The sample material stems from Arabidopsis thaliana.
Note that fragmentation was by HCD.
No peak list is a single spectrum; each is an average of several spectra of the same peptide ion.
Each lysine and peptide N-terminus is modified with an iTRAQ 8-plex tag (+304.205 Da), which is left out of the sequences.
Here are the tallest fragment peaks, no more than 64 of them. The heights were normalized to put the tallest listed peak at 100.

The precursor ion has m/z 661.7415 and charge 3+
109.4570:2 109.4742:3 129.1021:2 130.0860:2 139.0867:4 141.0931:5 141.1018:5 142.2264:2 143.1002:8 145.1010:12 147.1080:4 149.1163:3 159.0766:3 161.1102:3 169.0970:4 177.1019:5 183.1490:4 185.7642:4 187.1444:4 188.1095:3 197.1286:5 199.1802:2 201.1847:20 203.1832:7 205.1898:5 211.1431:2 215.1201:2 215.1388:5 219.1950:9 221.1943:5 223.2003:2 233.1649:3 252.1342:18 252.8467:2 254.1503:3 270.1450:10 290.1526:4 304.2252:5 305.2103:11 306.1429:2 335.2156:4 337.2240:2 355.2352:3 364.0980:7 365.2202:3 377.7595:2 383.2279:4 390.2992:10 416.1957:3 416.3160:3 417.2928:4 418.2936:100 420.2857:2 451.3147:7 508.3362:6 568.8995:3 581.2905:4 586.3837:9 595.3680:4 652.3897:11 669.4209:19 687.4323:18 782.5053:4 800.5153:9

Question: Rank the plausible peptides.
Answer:
1. IPATIITGFLGSGK [99%]

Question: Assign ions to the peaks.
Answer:
| m/z | ion |
|---|---|
| 141.10 | int(PA-CO) |
| 159.08 | int(TG) |
| 169.10 | int(PA) |
| 187.14 | int(TI-CO) |
| 197.13 | int(TI-H2O) |
| 215.14 | int(TI) |
| 252.13 | int(PAT-H2O) |
| 270.15 | int(PAT) |
| 305.21 | intact tag |
| 306.14 | int(TGF) |
| 383.23 | int(PATI) |
| 390.30 | a1 |
| 418.29 | b1 |
| 451.31 | y1 |
| 508.34 | y2 |
| 586.38 | b3 |
| 595.37 | y3 |
| 652.39 | y4 |
| 669.42 | b4-H2O |
| 687.43 | b4 |
| 782.51 | b5-H2O |
| 800.52 | b5 |

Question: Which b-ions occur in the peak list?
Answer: b1, b3, b4 and b5.

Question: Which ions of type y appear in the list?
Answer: y1, y2, y3 and y4.